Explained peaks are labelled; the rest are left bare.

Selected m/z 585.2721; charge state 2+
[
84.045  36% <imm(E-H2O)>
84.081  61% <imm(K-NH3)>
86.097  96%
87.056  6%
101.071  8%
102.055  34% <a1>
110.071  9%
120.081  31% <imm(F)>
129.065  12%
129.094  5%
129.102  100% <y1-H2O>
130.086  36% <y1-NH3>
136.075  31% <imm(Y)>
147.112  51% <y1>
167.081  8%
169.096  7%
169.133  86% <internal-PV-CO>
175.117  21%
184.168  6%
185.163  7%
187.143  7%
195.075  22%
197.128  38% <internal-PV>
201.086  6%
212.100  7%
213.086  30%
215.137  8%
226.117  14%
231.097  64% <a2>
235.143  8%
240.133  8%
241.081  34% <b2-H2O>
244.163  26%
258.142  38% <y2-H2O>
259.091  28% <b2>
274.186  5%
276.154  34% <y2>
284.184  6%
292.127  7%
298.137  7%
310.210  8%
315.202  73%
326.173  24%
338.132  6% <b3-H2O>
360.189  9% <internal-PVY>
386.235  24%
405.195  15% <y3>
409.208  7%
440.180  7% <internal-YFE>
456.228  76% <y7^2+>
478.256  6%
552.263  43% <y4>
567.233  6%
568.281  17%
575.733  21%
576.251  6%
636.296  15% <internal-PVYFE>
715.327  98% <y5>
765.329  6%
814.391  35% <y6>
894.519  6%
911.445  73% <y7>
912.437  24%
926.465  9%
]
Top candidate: EEPVYFEEK (secure)
Monoisotopic mass: 1168.5288 Da | Share of listed intensity explained: 65% | Observed mass: 1168.530 Da

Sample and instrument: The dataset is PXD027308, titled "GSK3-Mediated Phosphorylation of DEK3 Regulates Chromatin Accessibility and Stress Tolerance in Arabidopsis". This one is from Arabidopsis thaliana. Sample details: material: seedling nuclei; time: 10 days old; genotype: DEK3 T313A-GFP (phospho-null); treatment: GFP immunoprecipitation; extract: anti-GFP pull-down of cross-linked nuclear extract. Protein digestion was performed with trypsin. The spectra come from Q Exactive, and fragmentation was by HCD.